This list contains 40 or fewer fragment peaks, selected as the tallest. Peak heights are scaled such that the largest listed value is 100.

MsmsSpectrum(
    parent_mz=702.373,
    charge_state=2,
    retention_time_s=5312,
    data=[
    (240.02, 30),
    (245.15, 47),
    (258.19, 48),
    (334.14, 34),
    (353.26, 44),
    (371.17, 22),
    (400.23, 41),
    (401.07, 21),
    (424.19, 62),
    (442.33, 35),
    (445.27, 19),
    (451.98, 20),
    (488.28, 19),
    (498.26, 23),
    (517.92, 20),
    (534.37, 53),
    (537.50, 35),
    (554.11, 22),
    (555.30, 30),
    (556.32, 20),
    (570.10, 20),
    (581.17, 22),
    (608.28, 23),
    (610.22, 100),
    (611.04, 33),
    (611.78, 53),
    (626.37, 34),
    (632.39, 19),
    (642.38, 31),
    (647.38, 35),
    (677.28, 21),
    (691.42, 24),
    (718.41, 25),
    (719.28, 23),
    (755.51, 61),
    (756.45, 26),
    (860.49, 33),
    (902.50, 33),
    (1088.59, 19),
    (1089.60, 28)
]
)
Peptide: EQLAIAEFADALL
Confidence in the match: 0.99
Modifications: none; Molecular formula: C64H102N14O21; Explained intensity: 37%; Observed mass: 1402.731 Da; Order not fixed by the main ion series: E1-Q2, A9-D10
Ion assignments: [(245.15, "y2"), (258.19, "b2"), (353.26, "b3-H2O"), (371.17, "b3"), (424.19, "b4-H2O"), (442.33, "b4"), (555.30, "b5"), (608.28, "b6-H2O"), (626.37, "b6"), (755.51, "b7"), (756.45, "b7 13C"), (902.50, "b8"), (1088.59, "b10")]

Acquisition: Sample species: Arabidopsis thaliana. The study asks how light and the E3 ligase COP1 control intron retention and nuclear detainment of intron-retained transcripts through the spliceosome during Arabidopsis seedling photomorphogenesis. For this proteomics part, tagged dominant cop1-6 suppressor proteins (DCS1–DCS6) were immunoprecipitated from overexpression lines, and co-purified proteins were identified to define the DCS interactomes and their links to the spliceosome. Sample details: genotype: DCS4 overexpression (Flag tag); treatment: immunoprecipitation bait DCS4 (Flag tag). enzyme=trypsin. Fragmentation by HCD; spectra measured on Orbitrap Fusion. The fragment scans are low resolution (about ±0.5 m/z).